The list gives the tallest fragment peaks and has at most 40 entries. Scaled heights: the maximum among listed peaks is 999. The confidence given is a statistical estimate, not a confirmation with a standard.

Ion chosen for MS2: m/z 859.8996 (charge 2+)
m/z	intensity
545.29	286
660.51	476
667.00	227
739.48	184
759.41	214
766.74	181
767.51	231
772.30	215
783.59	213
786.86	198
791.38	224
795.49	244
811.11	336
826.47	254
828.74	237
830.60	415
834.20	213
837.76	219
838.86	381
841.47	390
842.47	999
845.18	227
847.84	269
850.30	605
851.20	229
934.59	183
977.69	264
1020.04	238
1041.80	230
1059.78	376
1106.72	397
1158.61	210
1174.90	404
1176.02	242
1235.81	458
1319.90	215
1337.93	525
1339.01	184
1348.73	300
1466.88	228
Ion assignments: 545.29 (y4); 660.51 (y5 +D); 830.60 (y7 +GL); 977.69 (y8 +M(+15.99)); 1106.72 (y9 +E); 1235.81 (y10 +E); 1348.73 (y11 +L); 1059.78 (b10); 1174.90 (b11 +D); 1337.93 (b12 +Y); 1466.88 (b13 +E); 1041.80 (b10-H2O); 1319.90 (b12-H2O); 1176.02 (b11 isotope); 1339.01 (b12 isotope)
Candidates, best first:
* VSIALEEM(+15.99)GLDYEPH	confident, 99%
Formula: C75H115N17O27S
Calculated mass: 1717.7869 Da
Mass error: -1.3 ppm
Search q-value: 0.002
Neutral mass: 1717.785 Da
Order not shown by the fragments: V1-A4, G9-L10, P14-H15

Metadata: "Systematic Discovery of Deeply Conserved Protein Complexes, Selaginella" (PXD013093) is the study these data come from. Sample from Selaginella moellendorffii. The peptides come from proteins digested with trypsin. Source instrument: Orbitrap Fusion Lumos. Fragments were measured at unit resolution, so match them within 0.5 m/z.